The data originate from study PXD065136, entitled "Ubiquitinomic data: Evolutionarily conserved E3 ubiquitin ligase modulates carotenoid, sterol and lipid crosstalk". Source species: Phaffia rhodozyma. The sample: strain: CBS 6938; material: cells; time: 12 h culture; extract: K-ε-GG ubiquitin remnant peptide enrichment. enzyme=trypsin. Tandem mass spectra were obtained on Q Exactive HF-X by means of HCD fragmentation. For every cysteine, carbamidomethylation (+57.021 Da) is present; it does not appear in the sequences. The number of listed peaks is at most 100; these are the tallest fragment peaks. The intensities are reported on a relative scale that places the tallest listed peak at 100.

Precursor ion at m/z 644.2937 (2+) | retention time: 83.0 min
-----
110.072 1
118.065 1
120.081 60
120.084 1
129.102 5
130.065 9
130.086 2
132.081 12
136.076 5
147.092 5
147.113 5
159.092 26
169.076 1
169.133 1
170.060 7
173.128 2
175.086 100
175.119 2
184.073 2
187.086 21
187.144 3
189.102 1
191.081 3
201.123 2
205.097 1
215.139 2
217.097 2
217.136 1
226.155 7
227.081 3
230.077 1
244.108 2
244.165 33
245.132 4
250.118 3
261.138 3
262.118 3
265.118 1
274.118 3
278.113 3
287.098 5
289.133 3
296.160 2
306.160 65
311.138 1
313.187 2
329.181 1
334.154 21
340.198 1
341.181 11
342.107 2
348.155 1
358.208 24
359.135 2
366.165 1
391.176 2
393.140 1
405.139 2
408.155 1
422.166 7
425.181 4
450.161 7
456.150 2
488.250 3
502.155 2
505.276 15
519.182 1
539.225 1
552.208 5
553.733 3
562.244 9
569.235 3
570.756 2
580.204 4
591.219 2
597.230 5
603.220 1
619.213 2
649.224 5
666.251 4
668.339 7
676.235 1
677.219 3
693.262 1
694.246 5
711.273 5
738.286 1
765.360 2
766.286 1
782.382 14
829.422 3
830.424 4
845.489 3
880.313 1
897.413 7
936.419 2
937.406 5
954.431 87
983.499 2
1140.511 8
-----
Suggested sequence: FWGDNYFNPK (very strong, 99%)
Modified residues: none; Theoretical neutral mass: 1286.5720 Da; Error: +0.6 ppm; Share of listed intensity explained: 62%; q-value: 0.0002; Organism: Phaffia rhodozyma; Residues whose order the peaks leave open: none
Explained peaks: 120.08 immonium F, 129.10 y1-H2O, 130.09 y1-NH3, 136.08 immonium Y, 147.11 y1, 159.09 immonium W, 226.16 y2-H2O, 230.08 int(DN), 244.11 int(WG), 244.17 y2, 250.12 int(NY-CO), 262.12 int(FN), 278.11 int(NY), 287.10 int(GDN), 306.16 a2, 311.14 int(YF), 334.15 b2, 340.20 y3-H2O, 341.18 y3-NH3, 358.21 y3, 359.14 int(WGD), 391.18 b3, 393.14 int(DNY), 425.18 int(NYF), 450.16 int(GDNY), 488.25 y4-NH3, 505.28 y4, 539.23 int(NYFN), 562.24 y9-NH3^2, 570.76 y9^2, 603.22 b5-NH3, 668.34 y5, 765.36 y6-NH3, 766.29 b6-NH3, 782.38 y6, 897.41 y7, 936.42 y8-H2O, 937.41 y8-NH3, 954.43 y8, 1140.51 y9